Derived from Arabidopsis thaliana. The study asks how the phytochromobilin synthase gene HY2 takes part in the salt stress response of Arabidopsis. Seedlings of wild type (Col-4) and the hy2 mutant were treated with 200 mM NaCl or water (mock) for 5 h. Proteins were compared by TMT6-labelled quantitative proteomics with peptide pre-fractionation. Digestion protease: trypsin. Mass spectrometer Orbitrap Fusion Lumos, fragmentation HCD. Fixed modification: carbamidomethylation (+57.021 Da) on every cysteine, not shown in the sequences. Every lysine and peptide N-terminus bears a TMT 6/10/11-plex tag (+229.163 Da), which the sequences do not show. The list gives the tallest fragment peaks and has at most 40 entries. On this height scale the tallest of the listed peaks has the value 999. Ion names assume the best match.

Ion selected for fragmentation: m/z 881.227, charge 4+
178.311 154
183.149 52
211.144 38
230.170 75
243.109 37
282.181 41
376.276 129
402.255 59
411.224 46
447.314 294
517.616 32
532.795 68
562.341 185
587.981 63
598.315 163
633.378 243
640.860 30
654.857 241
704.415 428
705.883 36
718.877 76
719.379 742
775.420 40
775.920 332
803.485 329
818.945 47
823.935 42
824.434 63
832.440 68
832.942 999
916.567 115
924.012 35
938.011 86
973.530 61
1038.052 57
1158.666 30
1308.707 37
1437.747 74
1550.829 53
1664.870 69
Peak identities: b10++ = 832.942 | b8++ = 719.379 | y5 = 704.415 | b9++ = 775.920 | y6 = 803.485 | y2 = 447.314 | y4 = 633.378 | b7++ = 654.857 | y3 = 562.341 | b6++ = 598.315 | y1 = 376.276 | y7 = 916.567 | b12++ = 938.011 | cleaved tag = 230.170 | b8 = 1437.747 | b10 = 1664.870 | b5++ = 532.795 | b10-H2O++ isotope = 824.434 | b13++ = 973.530 | b3++ = 402.255 | b14++ = 1038.052 | b9 = 1550.829 | int PL-CO = 183.149 | int PLAE = 411.224 | b10-H2O++ = 823.935 | int PLA = 282.181 | int PL = 211.144 | b7 = 1308.707 | int NQ = 243.109 | y9 = 1158.666
Potential peptides:
- KTDCTMLEINPLAETSTNQLVAADAK (99%)
Modifications: only the fixed ones
Matched intensity: 90%
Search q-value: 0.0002